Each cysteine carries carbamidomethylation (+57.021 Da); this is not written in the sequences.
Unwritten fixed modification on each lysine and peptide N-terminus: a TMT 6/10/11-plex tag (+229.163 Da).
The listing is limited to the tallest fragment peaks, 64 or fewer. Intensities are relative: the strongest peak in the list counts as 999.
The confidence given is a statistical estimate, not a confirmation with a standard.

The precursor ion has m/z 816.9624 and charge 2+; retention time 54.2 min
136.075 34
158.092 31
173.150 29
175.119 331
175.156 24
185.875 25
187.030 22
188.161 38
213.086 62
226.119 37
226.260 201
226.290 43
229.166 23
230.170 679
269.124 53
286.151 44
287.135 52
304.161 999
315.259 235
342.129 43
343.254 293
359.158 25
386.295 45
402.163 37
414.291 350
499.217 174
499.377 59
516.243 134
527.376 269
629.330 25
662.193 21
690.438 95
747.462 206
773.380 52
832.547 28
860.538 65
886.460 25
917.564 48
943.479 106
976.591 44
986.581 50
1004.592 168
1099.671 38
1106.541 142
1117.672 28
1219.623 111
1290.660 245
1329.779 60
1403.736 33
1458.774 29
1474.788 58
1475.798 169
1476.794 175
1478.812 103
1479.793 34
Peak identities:
175.119 y1 +R
304.161 y2 +E
516.243 y4 +PD
629.330 y5 +I
773.380 y7 +GS
886.460 y8 +L
943.479 y9 +G
1106.541 y10 +Y
1219.623 y11 +L
1290.660 y12 +A
343.254 b1 +I
414.291 b2 +A
527.376 b3 +L
690.438 b4 +Y
747.462 b5 +G
860.538 b6 +L
917.564 b7 +G
1004.592 b8 +S
1117.672 b9 +I
1329.779 b11 +PD
158.092 y1-NH3
286.151 y2-H2O
287.135 y2-NH3
402.163 y3-NH3
499.217 y4-NH3
986.581 b8-H2O
1099.671 b9-H2O
315.259 a1
386.295 a2
499.377 a3
832.547 a6
213.086 int. PD
342.129 int. PDE
136.075 Y immonium
230.170 intact tag
Best candidate: IALYGLGSIPDER
Probability correct: 99%
Could also be: n/a
Formula: C71[13C]4H122N17[15N]O22
Explained intensity: 82%
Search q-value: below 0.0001
From protein: Double-strand break repair protein MRE11 (MRE11, P49959)
Residues: 176-188
Taxon: Homo sapiens
Precursor neutral mass: 1631.910 Da

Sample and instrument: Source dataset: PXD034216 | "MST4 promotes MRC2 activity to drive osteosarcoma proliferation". The sample material stems from Homo sapiens. Peptides were produced with trypsin as the protease. The mass spectrometer used was Orbitrap Fusion, with HCD as the fragmentation method.